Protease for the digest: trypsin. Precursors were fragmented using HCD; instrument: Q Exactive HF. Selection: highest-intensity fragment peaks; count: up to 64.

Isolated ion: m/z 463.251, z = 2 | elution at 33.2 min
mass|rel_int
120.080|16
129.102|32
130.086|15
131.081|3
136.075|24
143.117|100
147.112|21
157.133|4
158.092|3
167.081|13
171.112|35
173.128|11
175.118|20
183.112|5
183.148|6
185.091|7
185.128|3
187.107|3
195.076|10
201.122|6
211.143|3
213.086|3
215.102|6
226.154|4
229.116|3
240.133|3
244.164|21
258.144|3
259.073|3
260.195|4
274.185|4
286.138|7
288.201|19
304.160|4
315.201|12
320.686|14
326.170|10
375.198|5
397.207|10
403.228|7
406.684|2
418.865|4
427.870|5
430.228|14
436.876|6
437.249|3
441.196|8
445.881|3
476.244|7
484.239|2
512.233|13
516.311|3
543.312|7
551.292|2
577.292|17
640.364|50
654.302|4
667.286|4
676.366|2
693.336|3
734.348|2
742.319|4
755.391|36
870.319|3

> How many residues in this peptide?
A total of 9 residues.

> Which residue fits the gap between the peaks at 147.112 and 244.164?
A gap of 97.052 fits proline (P), residue mass 97.053.

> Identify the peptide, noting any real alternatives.
AVDPIDAPK
Confidence in the match: 99%

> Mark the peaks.
147.112 y1
244.164 y2
315.201 y3
430.228 y4
543.312 y5
640.364 y6
320.686 y6++
755.391 y7
171.112 b2
286.138 b3
129.102 y1-H2O
130.086 y1-NH3
226.154 y2-H2O
143.117 a2
258.144 a3
183.148 PI-CO internal
185.091 DP-CO internal
187.107 VD-CO internal
201.122 ID-CO internal
211.143 PI internal
213.086 DP internal
215.102 VD internal
229.116 ID internal
326.170 DPI internal
397.207 PIDA internal
441.196 DPID internal

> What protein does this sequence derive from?
Titin (Ttn, A2ASS6), residues 16463 to 16471.

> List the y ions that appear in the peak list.
y1, y2, y3, y4, y5, y6 and y7.

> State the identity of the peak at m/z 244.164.
The annotation at m/z 244.164 is y2, which stands for the last 2 residues (PK), charge 1+.